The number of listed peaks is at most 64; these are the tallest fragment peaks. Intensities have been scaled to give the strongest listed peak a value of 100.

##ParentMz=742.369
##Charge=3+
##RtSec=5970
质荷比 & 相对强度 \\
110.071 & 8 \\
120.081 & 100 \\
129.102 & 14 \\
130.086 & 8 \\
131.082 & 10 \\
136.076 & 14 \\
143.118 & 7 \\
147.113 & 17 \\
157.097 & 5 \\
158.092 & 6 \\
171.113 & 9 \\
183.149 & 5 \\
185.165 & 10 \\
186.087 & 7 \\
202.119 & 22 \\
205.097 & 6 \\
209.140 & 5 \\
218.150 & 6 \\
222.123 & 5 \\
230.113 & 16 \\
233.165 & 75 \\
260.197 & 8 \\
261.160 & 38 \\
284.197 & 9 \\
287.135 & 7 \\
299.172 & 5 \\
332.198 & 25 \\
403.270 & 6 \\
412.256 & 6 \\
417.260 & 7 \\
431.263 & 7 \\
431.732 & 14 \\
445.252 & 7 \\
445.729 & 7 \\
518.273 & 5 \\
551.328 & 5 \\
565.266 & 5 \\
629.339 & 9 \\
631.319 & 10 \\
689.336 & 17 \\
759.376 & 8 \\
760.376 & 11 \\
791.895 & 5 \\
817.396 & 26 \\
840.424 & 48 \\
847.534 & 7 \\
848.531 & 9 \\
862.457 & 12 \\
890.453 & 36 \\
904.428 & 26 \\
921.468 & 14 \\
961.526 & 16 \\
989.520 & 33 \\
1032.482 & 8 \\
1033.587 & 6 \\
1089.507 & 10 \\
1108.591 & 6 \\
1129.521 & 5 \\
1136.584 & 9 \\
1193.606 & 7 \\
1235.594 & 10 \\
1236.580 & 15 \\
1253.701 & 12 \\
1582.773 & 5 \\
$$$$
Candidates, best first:
1. LFRPDNFVFGQSGAGNNWAK (0.50)
2. IFRPDNFVFGQSGAGNNWAK (0.50)
The I/L forms fit the peaks equally well.
Fragment assignments (first sequence): 120.081: imm F | 129.102: y1-H2O | 130.086: y1-NH3 | 147.113: y1 | 158.092: GQ-CO internal | 186.087: GQ internal | 205.097: FG internal | 218.150: y2 | 233.165: a2 | 261.160: b2 | 417.260: b3 | 445.729: b7²⁺ | 518.273: y4 | 629.339: b5 | 689.336: y6 | 760.376: y7 | 817.396: y8 | 862.457: a7 | 890.453: b7 | 904.428: y9 | 961.526: a8 | 989.520: b8 | 1032.482: y10 | 1089.507: y11 | 1108.591: a9 | 1136.584: b9 | 1193.606: b10 | 1236.580: y12

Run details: Origin (species): Tenebrio molitor. Sample details: material: ovary; time: 1 days post-eclosion. Proteolytic enzyme: trypsin. The peptide ions were fragmented by HCD; the mass spectrometer was Q Exactive HF.